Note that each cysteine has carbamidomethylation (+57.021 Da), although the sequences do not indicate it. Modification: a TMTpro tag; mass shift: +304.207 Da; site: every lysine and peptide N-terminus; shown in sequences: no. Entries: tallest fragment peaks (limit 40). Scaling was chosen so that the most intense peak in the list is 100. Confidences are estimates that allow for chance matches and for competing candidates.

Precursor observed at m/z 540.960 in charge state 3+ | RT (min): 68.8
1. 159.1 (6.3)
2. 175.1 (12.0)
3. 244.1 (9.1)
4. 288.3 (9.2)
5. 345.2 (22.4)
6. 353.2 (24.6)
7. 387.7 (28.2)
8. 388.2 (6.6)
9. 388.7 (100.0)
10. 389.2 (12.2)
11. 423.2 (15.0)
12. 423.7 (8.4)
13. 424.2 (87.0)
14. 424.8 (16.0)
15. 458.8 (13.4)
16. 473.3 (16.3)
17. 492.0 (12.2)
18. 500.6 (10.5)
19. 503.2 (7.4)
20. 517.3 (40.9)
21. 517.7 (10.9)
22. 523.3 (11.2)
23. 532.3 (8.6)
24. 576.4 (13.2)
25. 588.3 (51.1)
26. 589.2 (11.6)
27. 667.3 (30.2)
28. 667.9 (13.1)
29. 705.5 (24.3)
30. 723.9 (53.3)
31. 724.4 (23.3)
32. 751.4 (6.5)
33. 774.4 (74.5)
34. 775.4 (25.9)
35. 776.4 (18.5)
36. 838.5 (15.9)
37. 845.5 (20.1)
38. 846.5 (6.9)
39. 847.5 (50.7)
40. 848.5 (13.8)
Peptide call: ATVEAAWDQGIR
Estimated probability: 0.99
Other candidates: none found
Mods: only the fixed ones; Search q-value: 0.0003; Protein match: D-threo-aldose 1-dehydrogenase (KY5_0078, A0A291Q0S1); Order taken from the database: A1-V3
Assignments:
388.7  b5²⁺
424.2  b6²⁺
774.4  y6
723.9  b11²⁺
588.3  y5
847.5  b6
517.3  b7²⁺
667.3  b10²⁺
387.7  y6²⁺
775.4  y6+i
705.5  b4
345.2  y3
845.5  y7
473.3  y4
423.2  y7²⁺
848.5  b6+i
458.8  y8²⁺
576.4  b3
175.1  y1
589.2  y5+i
523.3  y9²⁺
288.3  y2
846.5  y7+i
159.1  immonium W

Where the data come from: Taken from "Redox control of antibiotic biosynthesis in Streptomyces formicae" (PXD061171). The sample originates from Streptomyces formicae. Conditions of this sample: material: whole-cell biomass; medium: SFM agar; time: 5 days growth. Peptides were generated by digestion with trypsin. Spectra were acquired by CID fragmentation; the instrument was Orbitrap Eclipse. The fragment scans are low resolution (about ±0.5 m/z).